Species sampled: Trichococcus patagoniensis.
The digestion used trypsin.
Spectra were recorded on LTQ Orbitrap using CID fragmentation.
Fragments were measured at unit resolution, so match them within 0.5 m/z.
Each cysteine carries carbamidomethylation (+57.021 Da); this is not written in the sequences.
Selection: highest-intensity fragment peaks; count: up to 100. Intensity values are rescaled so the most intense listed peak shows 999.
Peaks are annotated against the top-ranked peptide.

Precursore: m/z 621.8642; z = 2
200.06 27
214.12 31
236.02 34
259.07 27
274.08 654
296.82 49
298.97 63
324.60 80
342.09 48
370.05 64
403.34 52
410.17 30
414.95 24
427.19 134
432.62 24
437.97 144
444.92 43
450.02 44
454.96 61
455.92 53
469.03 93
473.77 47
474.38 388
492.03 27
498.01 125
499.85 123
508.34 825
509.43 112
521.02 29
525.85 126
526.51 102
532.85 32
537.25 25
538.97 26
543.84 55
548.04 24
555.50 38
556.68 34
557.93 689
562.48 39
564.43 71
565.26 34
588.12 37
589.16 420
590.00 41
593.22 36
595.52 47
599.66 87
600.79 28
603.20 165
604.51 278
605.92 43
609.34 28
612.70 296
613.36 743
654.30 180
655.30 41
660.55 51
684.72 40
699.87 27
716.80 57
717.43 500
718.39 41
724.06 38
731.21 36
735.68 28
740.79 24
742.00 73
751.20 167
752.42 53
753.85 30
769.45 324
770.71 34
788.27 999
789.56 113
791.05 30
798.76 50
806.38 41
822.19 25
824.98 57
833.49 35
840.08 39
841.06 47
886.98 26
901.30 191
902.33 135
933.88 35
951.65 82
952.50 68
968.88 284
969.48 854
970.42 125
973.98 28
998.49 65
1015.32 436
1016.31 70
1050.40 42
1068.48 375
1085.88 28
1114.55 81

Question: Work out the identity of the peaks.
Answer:
y2 +VR	274.08
y4 +AE	474.38
y5 +D	589.16
y6 +K	717.43
y7 +A	788.27
y8 +I	901.30
y9 +N	1015.32
y9²⁺	508.34
y10 +V	1114.55
y10²⁺	557.93
b3 +KVN	342.09
b6 +IAK	654.30
b7 +D	769.45
b9 +AE	969.48
b10 +V	1068.48
b4-NH3	437.97
b7-H2O	751.20
b10-H2O	1050.40
a2	200.06
a4	427.19
p-H2O²⁺	612.70
y5+i	590.00
b6+i	655.30
y6+i	718.39
y8+i	902.33
b9+i	970.42
y9+i	1016.31

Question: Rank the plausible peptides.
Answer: KVNIAKDAEVR (confident)

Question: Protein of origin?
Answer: Glucose-1-phosphate adenylyltransferase (C8U37_105120, A0A2T5IN24), residues 320 to 330.